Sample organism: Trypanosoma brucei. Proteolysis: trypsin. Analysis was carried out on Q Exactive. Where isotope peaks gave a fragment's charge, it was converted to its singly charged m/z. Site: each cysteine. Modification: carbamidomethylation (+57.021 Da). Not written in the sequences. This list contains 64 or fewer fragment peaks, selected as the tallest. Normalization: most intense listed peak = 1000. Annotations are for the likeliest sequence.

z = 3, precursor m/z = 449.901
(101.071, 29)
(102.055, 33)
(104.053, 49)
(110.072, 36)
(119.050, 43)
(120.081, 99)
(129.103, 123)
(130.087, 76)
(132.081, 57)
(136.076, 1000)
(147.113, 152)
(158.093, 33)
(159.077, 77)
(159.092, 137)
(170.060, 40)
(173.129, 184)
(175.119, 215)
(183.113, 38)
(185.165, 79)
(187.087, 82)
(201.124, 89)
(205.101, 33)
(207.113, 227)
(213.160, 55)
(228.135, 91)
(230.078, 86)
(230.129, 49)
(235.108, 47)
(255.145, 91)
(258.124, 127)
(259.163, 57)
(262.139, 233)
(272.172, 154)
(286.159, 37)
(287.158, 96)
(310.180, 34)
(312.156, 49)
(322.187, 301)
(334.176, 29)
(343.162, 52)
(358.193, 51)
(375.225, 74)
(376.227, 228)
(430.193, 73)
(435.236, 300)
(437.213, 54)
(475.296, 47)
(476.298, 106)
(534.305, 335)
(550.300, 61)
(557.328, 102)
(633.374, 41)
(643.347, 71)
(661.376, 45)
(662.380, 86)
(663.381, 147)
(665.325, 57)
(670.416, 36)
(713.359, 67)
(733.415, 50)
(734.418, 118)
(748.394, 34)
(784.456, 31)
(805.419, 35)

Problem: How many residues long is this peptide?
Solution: The peptide is 12 residues long.

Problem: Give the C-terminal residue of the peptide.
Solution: Arginine (R).

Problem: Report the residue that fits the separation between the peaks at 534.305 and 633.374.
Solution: Gap: 99.069 | Match: valine (V) | Residue mass: 99.068

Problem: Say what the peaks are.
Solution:
ion	m/z
immonium Y	136.076
y1-NH3+	158.093
a2+	173.129
y1+	175.119
b2-H2O+	183.113
b2+	201.124
y2-NH3+	255.145
y2+	272.172
NDL internal	343.162
b4+	430.193
y3+	435.236
y4+	534.305
y5+	633.374
y6+	748.394
y7+	805.419

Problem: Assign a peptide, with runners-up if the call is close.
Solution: TVNDLGDVVYPR, probability 99%

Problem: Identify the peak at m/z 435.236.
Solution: m/z 435.236 = y3+; the last 3 residues (YPR), charge 1+.

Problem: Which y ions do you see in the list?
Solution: y1, y2, y3, y4, y5, y6 and y7.